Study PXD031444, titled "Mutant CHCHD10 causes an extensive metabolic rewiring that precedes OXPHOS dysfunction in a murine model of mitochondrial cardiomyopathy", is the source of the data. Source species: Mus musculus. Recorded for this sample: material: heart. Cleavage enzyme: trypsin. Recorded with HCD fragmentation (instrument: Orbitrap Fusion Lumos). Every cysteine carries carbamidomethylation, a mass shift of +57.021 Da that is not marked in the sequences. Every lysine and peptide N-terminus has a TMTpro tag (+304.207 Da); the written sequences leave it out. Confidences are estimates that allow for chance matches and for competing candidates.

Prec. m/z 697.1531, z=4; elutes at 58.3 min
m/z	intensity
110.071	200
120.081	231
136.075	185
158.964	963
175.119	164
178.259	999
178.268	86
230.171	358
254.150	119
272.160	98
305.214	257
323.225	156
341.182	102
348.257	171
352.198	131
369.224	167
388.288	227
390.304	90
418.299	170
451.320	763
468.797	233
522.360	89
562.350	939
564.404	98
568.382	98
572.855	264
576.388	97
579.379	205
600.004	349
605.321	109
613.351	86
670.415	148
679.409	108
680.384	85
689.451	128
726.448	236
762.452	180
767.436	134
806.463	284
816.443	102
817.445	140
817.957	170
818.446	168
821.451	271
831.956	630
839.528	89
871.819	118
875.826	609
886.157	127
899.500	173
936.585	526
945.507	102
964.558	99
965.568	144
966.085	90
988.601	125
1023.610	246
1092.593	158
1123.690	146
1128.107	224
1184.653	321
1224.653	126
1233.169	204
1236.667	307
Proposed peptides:
  IIASLADRPYEEPPQKPPR	0.99
Mods: only the fixed ones
Matched intensity: 37%
Cleavages seen: 10 of 18
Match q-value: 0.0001
Order not shown by the fragments: L5-D7, P9-E11, P13-K16
Fragment annotation: 562.350 y7²⁺ | 831.956 b12²⁺ | 600.004 y12³⁺ | 1184.653 y18²⁺ | 806.463 b16³⁺ | 821.451 y11²⁺ | 572.855 b8²⁺ | 305.214 cleaved tag | 1128.107 y17²⁺ | 136.075 immonium Y | 899.500 y12²⁺ | 418.299 b1 | 369.224 y3 | 175.119 y1 | 1092.593 y16²⁺ | 1123.690 y7 | 767.436 b11²⁺ | 352.198 y3-NH3 | 689.451 b4 | 988.601 b7 | 254.150 int IAS-H2O | 272.160 int IAS | 390.304 a1